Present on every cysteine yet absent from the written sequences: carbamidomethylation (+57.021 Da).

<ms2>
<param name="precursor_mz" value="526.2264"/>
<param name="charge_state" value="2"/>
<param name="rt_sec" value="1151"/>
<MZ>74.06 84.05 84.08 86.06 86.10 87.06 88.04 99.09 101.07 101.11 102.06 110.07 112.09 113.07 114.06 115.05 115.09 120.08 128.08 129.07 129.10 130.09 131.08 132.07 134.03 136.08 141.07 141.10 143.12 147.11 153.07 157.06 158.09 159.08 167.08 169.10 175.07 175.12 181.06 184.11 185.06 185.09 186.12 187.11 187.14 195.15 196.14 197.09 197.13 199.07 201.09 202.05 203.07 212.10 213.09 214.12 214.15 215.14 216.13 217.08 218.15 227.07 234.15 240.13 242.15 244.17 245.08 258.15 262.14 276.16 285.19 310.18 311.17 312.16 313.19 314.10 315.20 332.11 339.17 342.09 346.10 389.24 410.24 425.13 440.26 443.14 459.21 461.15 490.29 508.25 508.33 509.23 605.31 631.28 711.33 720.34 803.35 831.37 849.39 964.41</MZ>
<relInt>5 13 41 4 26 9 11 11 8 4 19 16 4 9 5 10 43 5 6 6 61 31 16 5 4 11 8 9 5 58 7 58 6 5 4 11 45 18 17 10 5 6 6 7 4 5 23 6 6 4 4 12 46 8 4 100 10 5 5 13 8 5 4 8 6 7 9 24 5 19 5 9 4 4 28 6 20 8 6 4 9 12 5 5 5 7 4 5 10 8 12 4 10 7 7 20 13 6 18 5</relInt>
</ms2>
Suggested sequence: SDEDDTLEK, probability 99%
PTMs: none | Elemental formula: C41H66N10O22 | Calculated monoisotopic mass: 1050.4353 Da | Matched intensity: 40% | Cleavages seen: 8 of 8 | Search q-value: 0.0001
Annotated peaks:
129.10  y1-18
147.11  y1
203.07  b2
175.07  a2
84.08  imm(K-17)
130.09  y1-17
86.10  imm(L/I)
258.15  y2-18
720.34  y6
102.06  imm(E)
276.16  y2
849.39  y7
84.05  imm(E-18)
389.24  y3
88.04  imm(D)
490.29  y4
605.31  y5
332.11  b3
314.10  b3-18
831.37  y7-18
461.15  internal EDDT
185.06  b2-18
964.41  y8
74.06  imm(T)
101.11  imm(K)

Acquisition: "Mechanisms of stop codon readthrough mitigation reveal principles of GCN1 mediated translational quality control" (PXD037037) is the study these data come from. The study covers Caenorhabditis elegans and Homo sapiens. Digestion: trypsin. The mass spectrometer used was Q Exactive HF, with HCD as the fragmentation method.